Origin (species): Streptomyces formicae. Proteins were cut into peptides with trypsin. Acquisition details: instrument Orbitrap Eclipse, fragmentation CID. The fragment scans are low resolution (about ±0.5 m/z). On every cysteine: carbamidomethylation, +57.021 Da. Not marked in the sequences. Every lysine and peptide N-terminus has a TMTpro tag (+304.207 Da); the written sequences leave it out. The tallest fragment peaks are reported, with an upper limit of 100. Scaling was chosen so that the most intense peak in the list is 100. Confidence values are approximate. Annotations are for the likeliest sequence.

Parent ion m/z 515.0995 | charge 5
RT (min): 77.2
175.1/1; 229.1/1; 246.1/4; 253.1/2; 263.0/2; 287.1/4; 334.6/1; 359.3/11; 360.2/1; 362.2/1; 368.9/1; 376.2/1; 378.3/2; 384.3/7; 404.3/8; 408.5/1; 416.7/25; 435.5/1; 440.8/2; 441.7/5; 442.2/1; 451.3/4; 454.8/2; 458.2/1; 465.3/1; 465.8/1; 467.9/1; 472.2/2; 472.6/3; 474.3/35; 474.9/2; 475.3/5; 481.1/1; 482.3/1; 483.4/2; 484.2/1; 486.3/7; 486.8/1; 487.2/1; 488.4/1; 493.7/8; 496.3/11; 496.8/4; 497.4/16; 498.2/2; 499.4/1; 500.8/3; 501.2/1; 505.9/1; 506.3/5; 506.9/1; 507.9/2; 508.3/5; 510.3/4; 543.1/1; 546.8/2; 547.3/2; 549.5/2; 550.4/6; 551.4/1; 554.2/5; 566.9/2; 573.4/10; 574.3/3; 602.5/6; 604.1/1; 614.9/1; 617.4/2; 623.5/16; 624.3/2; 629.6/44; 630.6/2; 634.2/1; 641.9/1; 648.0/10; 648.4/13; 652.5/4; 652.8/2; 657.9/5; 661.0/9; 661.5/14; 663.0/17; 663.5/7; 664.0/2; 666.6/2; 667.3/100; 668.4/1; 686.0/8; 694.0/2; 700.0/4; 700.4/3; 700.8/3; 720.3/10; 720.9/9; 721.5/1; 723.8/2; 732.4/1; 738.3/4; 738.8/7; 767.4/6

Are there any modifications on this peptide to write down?
Nope.

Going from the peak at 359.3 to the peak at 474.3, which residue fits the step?
Measured gap 115.0 versus residue mass 115.0: a match to aspartate (D).

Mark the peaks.
246.1: y2 +AR
359.3: y3 +L
474.3: y4 +D
573.4: y5 +V
663.0: y13++
720.3: y14++ +D
648.4: y18+++
686.0: y19+++ +L
404.3: b1 +V
767.4: b4 +LLH
629.6: b15+++
667.3: b16+++ +I
360.2: y3 M+1
574.3: y5 M+1

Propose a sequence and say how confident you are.
VLLHDHLDGGLRPGTIVDLAR 99%

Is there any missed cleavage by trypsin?
No, none.

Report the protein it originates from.
Adenosine deaminase (add, A0A291QEQ8), residues 27 to 47.

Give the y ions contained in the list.
y2, y3, y4, y5, y13, y14, y18 and y19.